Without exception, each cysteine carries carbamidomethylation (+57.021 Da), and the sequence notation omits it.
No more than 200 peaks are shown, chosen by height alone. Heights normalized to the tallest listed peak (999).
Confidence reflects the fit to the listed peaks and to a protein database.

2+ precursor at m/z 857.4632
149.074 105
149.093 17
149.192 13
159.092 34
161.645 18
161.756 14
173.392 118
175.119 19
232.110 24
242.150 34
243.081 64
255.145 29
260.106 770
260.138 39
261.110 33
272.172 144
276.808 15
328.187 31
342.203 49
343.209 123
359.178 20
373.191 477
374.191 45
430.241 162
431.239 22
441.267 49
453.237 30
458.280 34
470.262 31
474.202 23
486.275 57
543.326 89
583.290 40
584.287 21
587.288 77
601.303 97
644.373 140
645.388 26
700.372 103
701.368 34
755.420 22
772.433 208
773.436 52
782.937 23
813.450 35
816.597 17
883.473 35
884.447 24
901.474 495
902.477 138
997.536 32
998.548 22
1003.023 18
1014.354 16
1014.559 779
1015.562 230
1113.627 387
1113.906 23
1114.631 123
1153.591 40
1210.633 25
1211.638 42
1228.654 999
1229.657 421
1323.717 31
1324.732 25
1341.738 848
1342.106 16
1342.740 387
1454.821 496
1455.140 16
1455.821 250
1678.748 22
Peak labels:
y11 1228.654
y12 1341.738
y9 1014.559
b2 260.106
y13 1454.821
y8 901.474
b3 373.191
y11 isotope 1229.657
y10 1113.627
y12 isotope 1342.740
y13 isotope 1455.821
y9 isotope 1015.562
y7 772.433
y4 430.241
y2 272.172
y6 644.373
y8 isotope 902.477
y3 343.209
y10 isotope 1114.631
b6 700.372
b5 601.303
y5 543.326
b2-NH3 243.081
b4 486.275
y7 isotope 773.436
int IID 342.203
b3 isotope 374.191
y11-NH3 1211.638
b10-H2O 1153.591
b5-H2O 583.290
b7 813.450
int QI 242.150
a4 458.280
b2 isotope 261.110
y9-NH3 997.536
y12-H2O 1323.717
int QIID 470.262
int IDV 328.187
y2-NH3 255.145
y11-H2O 1210.633
a2 232.110
y8-NH3 884.447
y14-H2O++ 782.937
y1 175.119
Best match: MQIIDVIEQTISAPR
Certainty: 99%
Share of listed intensity explained: 91%
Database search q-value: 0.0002
Protein match: Polyribonucleotide nucleotidyltransferase (pnp, A0A0D8FYI0)
Residues: 552-566
Organism: Ferrimicrobium acidiphilum
Order taken from the database: M1-Q2

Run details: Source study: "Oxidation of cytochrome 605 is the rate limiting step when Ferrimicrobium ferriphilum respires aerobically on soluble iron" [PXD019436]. The sample originates from Ferrimicrobium acidiphilum DSM 19497. Enzyme used for proteolysis: trypsin. Acquisition details: instrument Orbitrap Fusion, fragmentation HCD.